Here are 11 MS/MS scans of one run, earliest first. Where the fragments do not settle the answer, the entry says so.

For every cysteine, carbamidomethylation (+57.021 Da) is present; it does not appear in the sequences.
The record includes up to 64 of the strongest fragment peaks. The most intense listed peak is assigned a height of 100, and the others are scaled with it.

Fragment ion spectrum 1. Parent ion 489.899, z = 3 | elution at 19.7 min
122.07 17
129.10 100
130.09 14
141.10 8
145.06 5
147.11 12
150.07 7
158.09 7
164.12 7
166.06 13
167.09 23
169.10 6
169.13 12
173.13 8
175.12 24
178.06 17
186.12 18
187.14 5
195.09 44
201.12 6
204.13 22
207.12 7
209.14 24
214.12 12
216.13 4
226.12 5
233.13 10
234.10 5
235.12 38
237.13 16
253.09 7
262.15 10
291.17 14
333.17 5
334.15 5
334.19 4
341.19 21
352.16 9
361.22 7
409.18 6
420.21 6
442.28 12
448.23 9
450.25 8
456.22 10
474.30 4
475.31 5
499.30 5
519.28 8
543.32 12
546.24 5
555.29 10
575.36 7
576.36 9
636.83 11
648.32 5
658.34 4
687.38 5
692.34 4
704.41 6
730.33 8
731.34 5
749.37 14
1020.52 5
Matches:
* M[+15.9949]LVCGDKEVESGK 90%
Annotation:
122.07 17 unknown
129.10 100 y1-H2O
130.09 14 y1-NH3
141.10 8 unknown
145.06 5 unknown
147.11 12 y1
150.07 7 unknown
158.09 7 unknown
164.12 7 unknown
166.06 13 unknown
167.09 23 unknown
169.10 6 unknown
169.13 12 unknown
173.13 8 unknown
175.12 24 unknown
178.06 17 unknown
186.12 18 y2-H2O
187.14 5 unknown
195.09 44 unknown
201.12 6 unknown
204.13 22 y2
207.12 7 unknown
209.14 24 unknown
214.12 12 unknown
216.13 4 unknown
226.12 5 unknown
233.13 10 a2
234.10 5 unknown
235.12 38 unknown
237.13 16 unknown
253.09 7 unknown
262.15 10 unknown
291.17 14 y3
333.17 5 unknown
334.15 5 unknown
334.19 4 unknown
341.19 21 unknown
352.16 9 unknown
361.22 7 unknown
409.18 6 unknown
420.21 6 y4
442.28 12 unknown
448.23 9 unknown
450.25 8 unknown
456.22 10 unknown
474.30 4 unknown
475.31 5 unknown
499.30 5 unknown
519.28 8 y5
543.32 12 unknown
546.24 5 y10-NH3²⁺
555.29 10 unknown
575.36 7 unknown
576.36 9 unknown
636.83 11 unknown
648.32 5 y6
658.34 4 unknown
687.38 5 unknown
692.34 4 unknown
704.41 6 unknown
730.33 8 unknown
731.34 5 unknown
749.37 14 unknown
1020.52 5 unknown

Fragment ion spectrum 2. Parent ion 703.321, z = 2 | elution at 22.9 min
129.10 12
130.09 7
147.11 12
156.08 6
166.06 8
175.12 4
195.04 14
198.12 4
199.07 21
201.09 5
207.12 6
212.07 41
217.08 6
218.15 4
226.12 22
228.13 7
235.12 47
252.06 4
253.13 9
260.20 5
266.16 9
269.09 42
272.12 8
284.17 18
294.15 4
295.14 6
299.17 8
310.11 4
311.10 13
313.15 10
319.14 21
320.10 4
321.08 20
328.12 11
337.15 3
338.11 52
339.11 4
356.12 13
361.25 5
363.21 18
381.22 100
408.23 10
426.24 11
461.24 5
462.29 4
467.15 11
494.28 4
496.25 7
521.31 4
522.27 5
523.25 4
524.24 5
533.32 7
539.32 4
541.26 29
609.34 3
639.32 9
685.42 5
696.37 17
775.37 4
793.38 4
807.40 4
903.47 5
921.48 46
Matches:
* N[-17.0265]NGSEPQSLDPHK 35%
* NN[-17.0265]GSEPQSLDPHK 35%
The site of the modification is ambiguous.
Annotation for the first candidate:
129.10 12 y1-H2O
130.09 7 y1-NH3
147.11 12 y1
156.08 6 unknown
166.06 8 unknown
175.12 4 unknown
195.04 14 b2-NH3
198.12 4 int PQ-CO
199.07 21 int SE-H2O
201.09 5 unknown
207.12 6 int PH-CO
212.07 41 b2
217.08 6 int SE
218.15 4 unknown
226.12 22 int PQ
228.13 7 unknown
235.12 47 int PH
252.06 4 b3-NH3
253.13 9 unknown
260.20 5 unknown
266.16 9 y2-H2O
269.09 42 b3
272.12 8 unknown
284.17 18 y2
294.15 4 unknown
295.14 6 int PQS-H2O
299.17 8 unknown
310.11 4 unknown
311.10 13 unknown
313.15 10 int PQS
319.14 21 unknown
320.10 4 unknown
321.08 20 unknown
328.12 11 a4
337.15 3 unknown
338.11 52 b4-H2O
339.11 4 unknown
356.12 13 b4
361.25 5 unknown
363.21 18 y3-H2O
381.22 100 y3
408.23 10 unknown
426.24 11 unknown
461.24 5 y8²⁺
462.29 4 unknown
467.15 11 b5-H2O
494.28 4 unknown
496.25 7 y4
521.31 4 unknown
522.27 5 unknown
523.25 4 unknown
524.24 5 unknown
533.32 7 unknown
539.32 4 unknown
541.26 29 int PQSLD
609.34 3 y5
639.32 9 unknown
685.42 5 unknown
696.37 17 y6
775.37 4 unknown
793.38 4 unknown
807.40 4 y7-NH3
903.47 5 y8-H2O
921.48 46 y8

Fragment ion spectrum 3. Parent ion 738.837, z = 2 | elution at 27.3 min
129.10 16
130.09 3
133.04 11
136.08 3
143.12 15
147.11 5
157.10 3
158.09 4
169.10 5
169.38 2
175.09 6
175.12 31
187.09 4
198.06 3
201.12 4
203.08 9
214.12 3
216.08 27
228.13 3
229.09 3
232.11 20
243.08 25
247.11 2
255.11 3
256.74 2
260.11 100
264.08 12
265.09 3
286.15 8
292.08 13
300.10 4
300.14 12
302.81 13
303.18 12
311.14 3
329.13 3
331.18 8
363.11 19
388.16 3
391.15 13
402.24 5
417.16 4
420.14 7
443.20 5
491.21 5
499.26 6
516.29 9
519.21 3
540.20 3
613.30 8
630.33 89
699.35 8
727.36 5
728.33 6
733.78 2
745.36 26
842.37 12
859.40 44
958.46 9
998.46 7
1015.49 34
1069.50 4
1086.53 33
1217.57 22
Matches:
* VCMAGVNN[+0.9840]NNVQR 98%
Annotation:
129.10 16 int GV-CO
130.09 3 unknown
133.04 11 Imm-C(cam)
136.08 3 unknown
143.12 15 unknown
147.11 5 unknown
157.10 3 int GV
158.09 4 y1-NH3
169.10 5 unknown
169.38 2 unknown
175.09 6 int MA-CO
175.12 31 y1
187.09 4 unknown
198.06 3 unknown
201.12 4 unknown
203.08 9 int MA
214.12 3 int VN
216.08 27 unknown
228.13 3 int VQ
229.09 3 int NN
232.11 20 a2
243.08 25 unknown
247.11 2 unknown
255.11 3 unknown
256.74 2 unknown
260.11 100 b2
264.08 12 int CM-CO
265.09 3 unknown
286.15 8 y2-NH3
292.08 13 int CM
300.10 4 unknown
300.14 12 unknown
302.81 13 unknown
303.18 12 y2
311.14 3 unknown
329.13 3 unknown
331.18 8 unknown
363.11 19 int CMA
388.16 3 unknown
391.15 13 b3
402.24 5 y3
417.16 4 unknown
420.14 7 int CMAG
443.20 5 unknown
491.21 5 a5
499.26 6 y4-NH3
516.29 9 y4
519.21 3 b5
540.20 3 unknown
613.30 8 y5-NH3
630.33 89 y5
699.35 8 unknown
727.36 5 unknown
728.33 6 y6-NH3
733.78 2 unknown
745.36 26 y6
842.37 12 y7-NH3
859.40 44 y7
958.46 9 y8
998.46 7 y9-NH3
1015.49 34 y9
1069.50 4 y10-NH3
1086.53 33 y10
1217.57 22 y11

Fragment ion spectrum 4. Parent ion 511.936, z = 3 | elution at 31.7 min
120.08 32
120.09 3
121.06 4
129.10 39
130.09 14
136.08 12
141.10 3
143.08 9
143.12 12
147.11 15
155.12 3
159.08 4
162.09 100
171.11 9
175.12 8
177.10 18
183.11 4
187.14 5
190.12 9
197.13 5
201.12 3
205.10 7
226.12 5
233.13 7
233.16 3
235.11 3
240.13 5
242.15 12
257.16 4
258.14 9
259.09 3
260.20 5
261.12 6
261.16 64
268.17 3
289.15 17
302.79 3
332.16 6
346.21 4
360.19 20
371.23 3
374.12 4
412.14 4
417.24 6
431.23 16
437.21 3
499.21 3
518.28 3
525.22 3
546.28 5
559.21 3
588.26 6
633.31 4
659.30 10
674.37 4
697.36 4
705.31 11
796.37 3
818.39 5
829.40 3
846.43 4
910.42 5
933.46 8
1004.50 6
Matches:
* [+26.0157]-VYAAVASGDKEAAQK 90%
Annotation:
120.08 32 unknown
120.09 3 unknown
121.06 4 unknown
129.10 39 y1-H2O
130.09 14 y1-NH3
136.08 12 Imm-Y
141.10 3 unknown
143.08 9 unknown
143.12 12 unknown
147.11 15 y1
155.12 3 unknown
159.08 4 unknown
162.09 100 unknown
171.11 9 unknown
175.12 8 unknown
177.10 18 unknown
183.11 4 unknown
187.14 5 unknown
190.12 9 unknown
197.13 5 unknown
201.12 3 unknown
205.10 7 unknown
226.12 5 unknown
233.13 7 unknown
233.16 3 unknown
235.11 3 unknown
240.13 5 unknown
242.15 12 int AAV
257.16 4 y2-H2O
258.14 9 y2-NH3
259.09 3 unknown
260.20 5 unknown
261.12 6 unknown
261.16 64 a2
268.17 3 unknown
289.15 17 b2
302.79 3 unknown
332.16 6 unknown
346.21 4 y3
360.19 20 b3
371.23 3 unknown
374.12 4 unknown
412.14 4 unknown
417.24 6 y4
431.23 16 b4
437.21 3 unknown
499.21 3 unknown
518.28 3 unknown
525.22 3 unknown
546.28 5 y5
559.21 3 unknown
588.26 6 unknown
633.31 4 unknown
659.30 10 unknown
674.37 4 unknown
697.36 4 unknown
705.31 11 unknown
796.37 3 unknown
818.39 5 unknown
829.40 3 y8-NH3
846.43 4 y8
910.42 5 unknown
933.46 8 y9
1004.50 6 y10

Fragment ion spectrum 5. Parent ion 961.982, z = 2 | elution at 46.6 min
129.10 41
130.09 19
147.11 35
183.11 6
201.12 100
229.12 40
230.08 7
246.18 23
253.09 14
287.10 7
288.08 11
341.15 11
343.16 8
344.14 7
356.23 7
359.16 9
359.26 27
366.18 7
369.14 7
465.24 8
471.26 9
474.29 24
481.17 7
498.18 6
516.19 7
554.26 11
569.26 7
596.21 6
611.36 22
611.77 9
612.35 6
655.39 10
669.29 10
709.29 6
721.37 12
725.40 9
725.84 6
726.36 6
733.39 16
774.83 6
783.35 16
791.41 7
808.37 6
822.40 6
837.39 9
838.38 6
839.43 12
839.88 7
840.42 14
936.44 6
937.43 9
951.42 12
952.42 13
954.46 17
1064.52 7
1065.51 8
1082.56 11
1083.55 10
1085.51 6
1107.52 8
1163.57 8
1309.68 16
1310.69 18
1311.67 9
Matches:
* DLNN[+0.9840]GVGGLKDNNHDLVK 80%
* DLN[+0.9840]NGVGGLKDNNHDLVK 15%
The site of the modification is ambiguous.
Annotation for the first candidate:
129.10 41 y1-H2O
130.09 19 y1-NH3
147.11 35 y1
183.11 6 unknown
201.12 100 a2
229.12 40 b2
230.08 7 int NN[+0.9840]
246.18 23 y2
253.09 14 int HD
287.10 7 int NN[+0.9840]G
288.08 11 unknown
341.15 11 unknown
343.16 8 b3
344.14 7 unknown
356.23 7 int GGLK
359.16 9 unknown
359.26 27 y3
366.18 7 int HDL
369.14 7 unknown
465.24 8 int HDLV
471.26 9 int LKDN
474.29 24 y4
481.17 7 unknown
498.18 6 b5-NH3
516.19 7 unknown
554.26 11 unknown
569.26 7 unknown
596.21 6 unknown
611.36 22 y5
611.77 9 unknown
612.35 6 unknown
655.39 10 unknown
669.29 10 unknown
709.29 6 unknown
721.37 12 unknown
725.40 9 y6
725.84 6 unknown
726.36 6 unknown
733.39 16 y14²⁺
774.83 6 unknown
783.35 16 unknown
791.41 7 unknown
808.37 6 unknown
822.40 6 y7-NH3
837.39 9 unknown
838.38 6 unknown
839.43 12 y7
839.88 7 unknown
840.42 14 unknown
936.44 6 y8-H2O
937.43 9 y8-NH3
951.42 12 unknown
952.42 13 unknown
954.46 17 y8
1064.52 7 unknown
1065.51 8 unknown
1082.56 11 y9
1083.55 10 unknown
1085.51 6 unknown
1107.52 8 unknown
1163.57 8 unknown
1309.68 16 y12
1310.69 18 y12+i
1311.67 9 unknown

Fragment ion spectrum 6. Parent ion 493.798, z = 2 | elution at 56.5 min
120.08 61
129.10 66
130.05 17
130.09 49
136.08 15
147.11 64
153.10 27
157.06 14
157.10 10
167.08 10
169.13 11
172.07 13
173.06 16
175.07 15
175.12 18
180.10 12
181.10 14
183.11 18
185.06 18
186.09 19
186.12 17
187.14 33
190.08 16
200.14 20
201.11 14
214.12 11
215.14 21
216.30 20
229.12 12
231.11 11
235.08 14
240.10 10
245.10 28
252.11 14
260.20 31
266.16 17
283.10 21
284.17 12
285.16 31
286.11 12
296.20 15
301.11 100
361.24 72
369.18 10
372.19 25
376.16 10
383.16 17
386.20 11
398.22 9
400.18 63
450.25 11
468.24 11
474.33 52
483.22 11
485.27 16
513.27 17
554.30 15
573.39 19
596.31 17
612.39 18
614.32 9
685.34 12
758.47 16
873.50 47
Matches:
* LN[+0.9840]GQVITIK 99%
Annotation:
120.08 61 unknown
129.10 66 y1-H2O
130.05 17 unknown
130.09 49 y1-NH3
136.08 15 unknown
147.11 64 y1
153.10 27 unknown
157.06 14 unknown
157.10 10 unknown
167.08 10 unknown
169.13 11 unknown
172.07 13 unknown
173.06 16 unknown
175.07 15 unknown
175.12 18 unknown
180.10 12 unknown
181.10 14 unknown
183.11 18 unknown
185.06 18 unknown
186.09 19 unknown
186.12 17 unknown
187.14 33 unknown
190.08 16 unknown
200.14 20 unknown
201.11 14 unknown
214.12 11 unknown
215.14 21 unknown
216.30 20 unknown
229.12 12 b2
231.11 11 unknown
235.08 14 unknown
240.10 10 unknown
245.10 28 unknown
252.11 14 unknown
260.20 31 y2
266.16 17 unknown
283.10 21 unknown
284.17 12 unknown
285.16 31 int GQV
286.11 12 unknown
296.20 15 unknown
301.11 100 int N[+0.9840]GQ
361.24 72 y3
369.18 10 unknown
372.19 25 unknown
376.16 10 unknown
383.16 17 unknown
386.20 11 unknown
398.22 9 unknown
400.18 63 int N[+0.9840]GQV
450.25 11 unknown
468.24 11 unknown
474.33 52 y4
483.22 11 unknown
485.27 16 a5
513.27 17 b5
554.30 15 unknown
573.39 19 y5
596.31 17 unknown
612.39 18 unknown
614.32 9 unknown
685.34 12 unknown
758.47 16 y7
873.50 47 y8

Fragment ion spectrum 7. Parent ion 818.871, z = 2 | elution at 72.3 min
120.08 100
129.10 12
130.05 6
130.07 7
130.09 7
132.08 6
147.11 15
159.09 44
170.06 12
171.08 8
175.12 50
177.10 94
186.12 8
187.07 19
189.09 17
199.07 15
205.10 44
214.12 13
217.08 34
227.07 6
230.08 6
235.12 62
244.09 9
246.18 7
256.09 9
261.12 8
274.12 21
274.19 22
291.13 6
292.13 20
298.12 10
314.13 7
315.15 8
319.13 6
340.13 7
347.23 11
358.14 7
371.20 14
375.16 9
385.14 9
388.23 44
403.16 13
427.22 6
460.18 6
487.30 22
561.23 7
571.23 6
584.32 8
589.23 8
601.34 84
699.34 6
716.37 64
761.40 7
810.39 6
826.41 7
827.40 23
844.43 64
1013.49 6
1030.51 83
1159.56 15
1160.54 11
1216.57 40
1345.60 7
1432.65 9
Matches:
* GFSEGEWQN[+0.9840]NVNVR 98%
Annotation:
120.08 100 Imm-F
129.10 12 unknown
130.05 6 unknown
130.07 7 unknown
130.09 7 unknown
132.08 6 unknown
147.11 15 unknown
159.09 44 Imm-W
170.06 12 unknown
171.08 8 unknown
175.12 50 y1
177.10 94 a2
186.12 8 int NV-CO
187.07 19 int EG
189.09 17 int SE-CO
199.07 15 int SE-H2O
205.10 44 b2
214.12 13 int NV
217.08 34 int SE
227.07 6 unknown
230.08 6 int N[+0.9840]N
235.12 62 unknown
244.09 9 int QN[+0.9840]
246.18 7 unknown
256.09 9 unknown
261.12 8 unknown
274.12 21 b3-H2O
274.19 22 y2
291.13 6 unknown
292.13 20 b3
298.12 10 unknown
314.13 7 unknown
315.15 8 int WQ
319.13 6 unknown
340.13 7 unknown
347.23 11 unknown
358.14 7 unknown
371.20 14 y3-NH3
375.16 9 unknown
385.14 9 unknown
388.23 44 y3
403.16 13 unknown
427.22 6 unknown
460.18 6 b5-H2O
487.30 22 y4
561.23 7 unknown
571.23 6 unknown
584.32 8 y5-NH3
589.23 8 b6-H2O
601.34 84 y5
699.34 6 y6-NH3
716.37 64 y6
761.40 7 unknown
810.39 6 unknown
826.41 7 unknown
827.40 23 y7-NH3
844.43 64 y7
1013.49 6 unknown
1030.51 83 y8
1159.56 15 y9
1160.54 11 unknown
1216.57 40 y10
1345.60 7 unknown
1432.65 9 y12

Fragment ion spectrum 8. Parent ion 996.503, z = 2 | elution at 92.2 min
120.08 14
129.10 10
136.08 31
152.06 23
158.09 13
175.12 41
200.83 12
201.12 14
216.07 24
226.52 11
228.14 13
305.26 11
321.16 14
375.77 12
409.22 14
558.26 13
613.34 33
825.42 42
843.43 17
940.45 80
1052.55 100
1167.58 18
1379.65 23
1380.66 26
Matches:
* GTLNARPDN[+0.9840]GMLSVGVAYR 90%
Annotation:
120.08 14 unknown
129.10 10 unknown
136.08 31 Imm-Y
152.06 23 unknown
158.09 13 y1-NH3
175.12 41 y1
200.83 12 unknown
201.12 14 int LS
216.07 24 unknown
226.52 11 unknown
228.14 13 int LN
305.26 11 unknown
321.16 14 y2-NH3
375.77 12 unknown
409.22 14 y3
558.26 13 unknown
613.34 33 b6
825.42 42 b8
843.43 17 unknown
940.45 80 b9
1052.55 100 y10
1167.58 18 y11
1379.65 23 y13
1380.66 26 y13+i

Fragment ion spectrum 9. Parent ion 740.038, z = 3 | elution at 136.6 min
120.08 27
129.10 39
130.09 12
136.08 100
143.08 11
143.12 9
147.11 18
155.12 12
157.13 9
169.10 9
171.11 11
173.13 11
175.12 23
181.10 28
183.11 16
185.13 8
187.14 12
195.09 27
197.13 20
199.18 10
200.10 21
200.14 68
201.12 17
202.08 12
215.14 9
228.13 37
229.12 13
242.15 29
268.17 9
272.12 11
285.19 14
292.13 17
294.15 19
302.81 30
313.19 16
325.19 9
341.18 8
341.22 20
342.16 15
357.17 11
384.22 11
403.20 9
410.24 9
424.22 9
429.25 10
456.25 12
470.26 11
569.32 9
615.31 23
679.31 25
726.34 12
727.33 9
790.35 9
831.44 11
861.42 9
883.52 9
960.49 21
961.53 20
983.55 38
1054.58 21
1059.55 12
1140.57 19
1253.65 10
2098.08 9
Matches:
* AGLVDILGTN[+0.9840]GVSNVQGEAQM[+15.9949]K 70%
* AGLVDILGTNGVSN[+0.9840]VQGEAQM[+15.9949]K 10%
Annotation for the first candidate:
120.08 27 unknown
129.10 39 y1-H2O
130.09 12 y1-NH3
136.08 100 unknown
143.08 11 unknown
143.12 9 unknown
147.11 18 y1
155.12 12 unknown
157.13 9 unknown
169.10 9 unknown
171.11 11 unknown
173.13 11 unknown
175.12 23 unknown
181.10 28 unknown
183.11 16 unknown
185.13 8 unknown
187.14 12 unknown
195.09 27 unknown
197.13 20 unknown
199.18 10 unknown
200.10 21 unknown
200.14 68 unknown
201.12 17 unknown
202.08 12 unknown
215.14 9 unknown
228.13 37 unknown
229.12 13 unknown
242.15 29 b3
268.17 9 unknown
272.12 11 unknown
285.19 14 unknown
292.13 17 unknown
294.15 19 y2
302.81 30 unknown
313.19 16 unknown
325.19 9 unknown
341.18 8 unknown
341.22 20 b4
342.16 15 unknown
357.17 11 unknown
384.22 11 unknown
403.20 9 unknown
410.24 9 unknown
424.22 9 unknown
429.25 10 y4-CH4SO
456.25 12 b5
470.26 11 unknown
569.32 9 b6
615.31 23 y6-CH4SO
679.31 25 y6
726.34 12 unknown
727.33 9 unknown
790.35 9 y7-NH3
831.44 11 unknown
861.42 9 unknown
883.52 9 unknown
960.49 21 unknown
961.53 20 unknown
983.55 38 unknown
1054.58 21 unknown
1059.55 12 unknown
1140.57 19 unknown
1253.65 10 unknown
2098.08 9 unknown

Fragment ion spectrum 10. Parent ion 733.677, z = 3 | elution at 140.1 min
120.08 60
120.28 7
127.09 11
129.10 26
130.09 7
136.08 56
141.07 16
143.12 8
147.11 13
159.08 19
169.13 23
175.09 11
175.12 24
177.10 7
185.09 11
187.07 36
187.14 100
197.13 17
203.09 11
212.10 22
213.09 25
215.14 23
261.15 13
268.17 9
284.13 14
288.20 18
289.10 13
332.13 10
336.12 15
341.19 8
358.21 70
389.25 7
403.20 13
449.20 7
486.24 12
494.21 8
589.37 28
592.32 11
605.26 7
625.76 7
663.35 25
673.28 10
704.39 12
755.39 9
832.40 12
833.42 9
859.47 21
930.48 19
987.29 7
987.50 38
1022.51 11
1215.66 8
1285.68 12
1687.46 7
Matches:
* GEVN[+0.9840]GYICQGFNPVASFPNK 80%
* GEVNGYICQGFN[+0.9840]PVASFPNK 5%
Annotation for the first candidate:
120.08 60 Imm-F
120.28 7 unknown
127.09 11 unknown
129.10 26 y1-H2O
130.09 7 y1-NH3
136.08 56 Imm-Y
141.07 16 unknown
143.12 8 unknown
147.11 13 y1
159.08 19 a2
169.13 23 unknown
175.09 11 unknown
175.12 24 unknown
177.10 7 unknown
185.09 11 unknown
187.07 36 b2
187.14 100 unknown
197.13 17 unknown
203.09 11 unknown
212.10 22 unknown
213.09 25 unknown
215.14 23 unknown
261.15 13 y2
268.17 9 int PVA
284.13 14 unknown
288.20 18 unknown
289.10 13 unknown
332.13 10 unknown
336.12 15 int N[+0.9840]GY
341.19 8 y3-NH3
358.21 70 y3
389.25 7 unknown
403.20 13 int ASFP
449.20 7 unknown
486.24 12 unknown
494.21 8 int GYIC
589.37 28 unknown
592.32 11 y5
605.26 7 unknown
625.76 7 unknown
663.35 25 y6
673.28 10 unknown
704.39 12 unknown
755.39 9 unknown
832.40 12 unknown
833.42 9 unknown
859.47 21 y8
930.48 19 unknown
987.29 7 unknown
987.50 38 unknown
1022.51 11 unknown
1215.66 8 unknown
1285.68 12 unknown
1687.46 7 unknown

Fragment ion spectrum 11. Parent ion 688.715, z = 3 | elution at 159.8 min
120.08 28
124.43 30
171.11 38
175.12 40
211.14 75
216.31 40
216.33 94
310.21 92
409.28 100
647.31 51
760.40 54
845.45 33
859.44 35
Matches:
* [+26.0157]-LAVVIPTNEELVIAQDASR 40%
Annotation:
120.08 28 unknown
124.43 30 unknown
171.11 38 int AV
175.12 40 y1
211.14 75 b2
216.31 40 unknown
216.33 94 unknown
310.21 92 b3
409.28 100 b4
647.31 51 y6
760.40 54 y7
845.45 33 unknown
859.44 35 unknown

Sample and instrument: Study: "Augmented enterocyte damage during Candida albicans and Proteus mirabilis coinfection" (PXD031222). Species in the dataset: Candida albicans and Proteus mirabilis HI4320. Digested with trypsin. Acquisition instrument: Q Exactive HF.